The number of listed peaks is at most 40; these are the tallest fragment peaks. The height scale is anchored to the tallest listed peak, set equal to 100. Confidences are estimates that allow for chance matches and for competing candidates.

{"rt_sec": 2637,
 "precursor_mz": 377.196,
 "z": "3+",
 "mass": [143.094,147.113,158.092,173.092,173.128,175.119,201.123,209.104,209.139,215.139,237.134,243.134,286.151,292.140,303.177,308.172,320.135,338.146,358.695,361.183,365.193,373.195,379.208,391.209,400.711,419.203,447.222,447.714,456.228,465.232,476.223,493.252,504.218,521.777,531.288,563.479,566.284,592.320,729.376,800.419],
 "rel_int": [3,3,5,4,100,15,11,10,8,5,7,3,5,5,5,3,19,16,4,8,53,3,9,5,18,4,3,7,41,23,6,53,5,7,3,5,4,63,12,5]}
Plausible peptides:
* SLEAHVNGFR (confidence 0.99)
Molecular formula: C49H76N16O15; Monoisotopic mass: 1128.5676 Da; Intensity explained: 87%; Cleavages seen: 8 of 9; Protein: FACT complex subunit SPT16 (SUPT16H, Q9Y5B9); Protein positions: 679-688; Observed mass: 1128.566 Da; Residues the ladder does not order: G8-F9
Identified fragments:
| m/z | ion |
|---|---|
| 158.092 | y1-NH3 |
| 173.128 | a2 |
| 175.119 | y1 |
| 201.123 | b2 |
| 209.104 | int AH |
| 209.139 | int HV-CO |
| 215.139 | int LE-CO |
| 237.134 | int HV |
| 243.134 | int LE |
| 308.172 | int AHV |
| 320.135 | int EAH-H2O |
| 338.146 | int EAH |
| 365.193 | y6^2+ |
| 379.208 | y3 |
| 400.711 | y7^2+ |
| 456.228 | y8-H2O^2+ |
| 465.232 | y8^2+ |
| 476.223 | y4-NH3 |
| 493.252 | y4 |
| 521.777 | y9^2+ |
| 592.320 | y5 |
| 729.376 | y6 |
| 800.419 | y7 |

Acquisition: Sample species: Homo sapiens. Sample details: strain: NB4; material: cells; medium: RPMI-1640; method: label-free nanoLC-MS/MS, Q Exactive, Top10 HCD. Acquired with HCD fragmentation.